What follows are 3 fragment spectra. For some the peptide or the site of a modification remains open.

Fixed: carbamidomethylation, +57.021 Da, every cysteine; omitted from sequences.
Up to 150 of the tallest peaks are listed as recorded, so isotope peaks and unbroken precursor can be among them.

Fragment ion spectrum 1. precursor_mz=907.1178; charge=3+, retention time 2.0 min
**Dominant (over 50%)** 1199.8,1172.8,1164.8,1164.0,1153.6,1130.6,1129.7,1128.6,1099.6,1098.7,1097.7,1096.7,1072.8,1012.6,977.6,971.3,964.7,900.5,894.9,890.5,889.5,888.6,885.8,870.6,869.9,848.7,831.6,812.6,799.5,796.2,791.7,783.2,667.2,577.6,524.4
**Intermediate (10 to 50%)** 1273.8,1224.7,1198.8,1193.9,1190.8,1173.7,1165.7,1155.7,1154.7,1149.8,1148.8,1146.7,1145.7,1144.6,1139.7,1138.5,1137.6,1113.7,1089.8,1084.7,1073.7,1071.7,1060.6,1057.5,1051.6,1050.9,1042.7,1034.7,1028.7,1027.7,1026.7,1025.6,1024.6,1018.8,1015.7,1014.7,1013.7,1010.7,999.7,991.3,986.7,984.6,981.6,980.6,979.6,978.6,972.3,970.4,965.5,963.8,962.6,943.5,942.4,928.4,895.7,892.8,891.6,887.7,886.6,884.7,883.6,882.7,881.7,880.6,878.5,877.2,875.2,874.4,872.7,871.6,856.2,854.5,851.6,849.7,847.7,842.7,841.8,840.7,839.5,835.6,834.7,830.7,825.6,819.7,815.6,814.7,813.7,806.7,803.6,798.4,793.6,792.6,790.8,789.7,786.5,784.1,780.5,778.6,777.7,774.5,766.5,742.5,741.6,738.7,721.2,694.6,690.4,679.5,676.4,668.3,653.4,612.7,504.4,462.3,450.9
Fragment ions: 504.4 y4, 690.4 y6, 900.5 y8, 999.7 y9, 1096.7 y10, 1153.6 y11, 1224.7 y12, 721.2 y14^2, 778.6 y15^2, 870.6 y17^2, 977.6 y19^2, 1193.9 y23^2, 653.4 b6, 766.5 b7, 980.6 b9, 1051.6 b10, 812.6 b16^2, 1050.9 b21^2, 1146.7 b11-H2O, 803.6 y7 or b16-H2O^2, 1097.7 y10+i, 1154.7 y11+i
Peptide call: YAVTAM(ox)LDVALN(deam)SEAGPVPLADISER, toss-up or YAVTAM(ox)LDVALNSEAGPVPLADISER isolated at M+1, long shot

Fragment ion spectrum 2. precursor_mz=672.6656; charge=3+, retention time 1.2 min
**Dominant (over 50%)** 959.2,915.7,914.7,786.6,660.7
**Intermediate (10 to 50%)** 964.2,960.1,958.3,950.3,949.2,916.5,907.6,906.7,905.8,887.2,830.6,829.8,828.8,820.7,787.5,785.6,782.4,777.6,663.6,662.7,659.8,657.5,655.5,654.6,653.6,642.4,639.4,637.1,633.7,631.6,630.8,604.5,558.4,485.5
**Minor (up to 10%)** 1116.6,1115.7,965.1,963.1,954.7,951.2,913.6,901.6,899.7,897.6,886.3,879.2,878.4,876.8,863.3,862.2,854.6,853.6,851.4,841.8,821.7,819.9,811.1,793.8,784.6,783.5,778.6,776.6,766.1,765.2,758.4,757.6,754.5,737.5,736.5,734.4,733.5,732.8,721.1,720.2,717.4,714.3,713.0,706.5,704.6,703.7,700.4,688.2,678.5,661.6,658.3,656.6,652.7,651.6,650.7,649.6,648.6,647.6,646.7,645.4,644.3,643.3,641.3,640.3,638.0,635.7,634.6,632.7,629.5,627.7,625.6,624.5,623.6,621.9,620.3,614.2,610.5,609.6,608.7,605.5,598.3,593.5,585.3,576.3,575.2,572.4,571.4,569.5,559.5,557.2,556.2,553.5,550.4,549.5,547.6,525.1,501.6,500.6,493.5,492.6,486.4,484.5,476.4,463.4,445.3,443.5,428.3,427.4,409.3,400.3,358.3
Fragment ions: -
Peptide call: no confident match

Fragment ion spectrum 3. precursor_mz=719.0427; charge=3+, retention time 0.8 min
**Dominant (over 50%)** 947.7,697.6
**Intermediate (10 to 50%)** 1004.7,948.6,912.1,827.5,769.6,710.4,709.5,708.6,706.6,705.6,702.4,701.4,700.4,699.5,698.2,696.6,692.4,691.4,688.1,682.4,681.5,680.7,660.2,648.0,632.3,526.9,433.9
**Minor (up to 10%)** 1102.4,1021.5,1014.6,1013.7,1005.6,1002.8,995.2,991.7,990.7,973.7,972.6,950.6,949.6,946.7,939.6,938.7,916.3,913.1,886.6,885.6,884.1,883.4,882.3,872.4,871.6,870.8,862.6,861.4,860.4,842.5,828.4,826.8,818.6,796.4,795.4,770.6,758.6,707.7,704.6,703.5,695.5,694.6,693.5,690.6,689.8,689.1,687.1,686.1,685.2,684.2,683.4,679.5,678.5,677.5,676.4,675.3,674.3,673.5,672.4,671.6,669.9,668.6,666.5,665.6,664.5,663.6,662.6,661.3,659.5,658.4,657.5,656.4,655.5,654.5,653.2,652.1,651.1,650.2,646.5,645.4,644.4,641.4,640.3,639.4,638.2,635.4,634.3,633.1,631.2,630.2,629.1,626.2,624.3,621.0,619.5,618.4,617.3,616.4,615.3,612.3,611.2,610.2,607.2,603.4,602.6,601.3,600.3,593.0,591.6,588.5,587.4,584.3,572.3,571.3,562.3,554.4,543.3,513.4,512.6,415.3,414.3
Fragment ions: 414.3 y4, 433.9 y8^2, 526.9 y10^2, 648.0 y12^2, 705.6 y13^2, 769.6 y14^2, 912.1 y17^2, 947.7 y18^2, 617.3 b6, 860.4 b8, 680.7 b13^2, 1004.7 b19^2, 632.3 y18^3 or b18^3, 861.4 b8+i
Peptide call: IM(ox)AGIDKDIEGEARPQPGIK isolated at M+1, toss-up or IM(ox)AGLDKDIEGEARPQPGIK isolated at M+1, toss-up

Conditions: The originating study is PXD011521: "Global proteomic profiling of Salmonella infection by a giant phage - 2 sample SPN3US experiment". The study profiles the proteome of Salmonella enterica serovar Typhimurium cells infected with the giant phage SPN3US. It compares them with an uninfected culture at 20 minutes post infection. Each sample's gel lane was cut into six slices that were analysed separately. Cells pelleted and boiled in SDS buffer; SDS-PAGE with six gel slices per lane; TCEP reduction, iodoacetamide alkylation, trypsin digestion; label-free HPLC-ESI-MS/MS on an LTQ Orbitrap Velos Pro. Proteolytic enzyme: trypsin. The instrument in this experiment was LTQ Orbitrap Velos. Fragments were measured at unit resolution, so match them within 0.5 m/z.